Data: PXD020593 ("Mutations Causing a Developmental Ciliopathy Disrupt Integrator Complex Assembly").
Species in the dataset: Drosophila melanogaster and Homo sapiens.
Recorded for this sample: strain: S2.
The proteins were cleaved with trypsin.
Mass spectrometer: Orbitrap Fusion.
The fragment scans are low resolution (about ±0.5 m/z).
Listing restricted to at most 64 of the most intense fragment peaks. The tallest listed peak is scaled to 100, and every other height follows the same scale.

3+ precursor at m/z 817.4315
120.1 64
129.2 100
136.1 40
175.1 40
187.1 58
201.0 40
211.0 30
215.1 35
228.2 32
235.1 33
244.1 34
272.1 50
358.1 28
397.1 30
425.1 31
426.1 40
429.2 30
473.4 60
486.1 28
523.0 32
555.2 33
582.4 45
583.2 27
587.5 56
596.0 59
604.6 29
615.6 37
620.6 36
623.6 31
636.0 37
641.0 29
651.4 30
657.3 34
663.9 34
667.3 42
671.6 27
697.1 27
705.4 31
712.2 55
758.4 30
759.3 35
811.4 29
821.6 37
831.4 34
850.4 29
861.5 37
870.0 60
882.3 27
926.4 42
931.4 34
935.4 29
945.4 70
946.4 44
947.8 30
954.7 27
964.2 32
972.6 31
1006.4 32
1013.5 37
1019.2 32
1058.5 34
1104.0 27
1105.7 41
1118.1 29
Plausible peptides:
1. KLEDLLPHLDAFINYLENHR [very strong, 99%]
Mods: none | Molecular formula: C112H172N30O32 | Error: -1.1 ppm | Matched intensity: 29% | Source protein: Protein male-specific lethal-3 (msl-3, P50536) | Position in protein: 461-480 | Observed mass: 2449.273 Da | Stretches of unproven order: K1-D4, H8-A11, Y15-L16, N18-H19
Identified fragments:
120.1: imm F
136.1: imm Y
175.1: y1
426.1: y3
486.1: b4
555.2: y4
623.6: b11²⁺
697.1: b12²⁺
712.2: b6
811.4: precursor-H2O³⁺
821.6: y13²⁺
831.4: y6
870.0: y14²⁺
926.4: y15²⁺
945.4: y7
1013.5: b17²⁺
1058.5: y8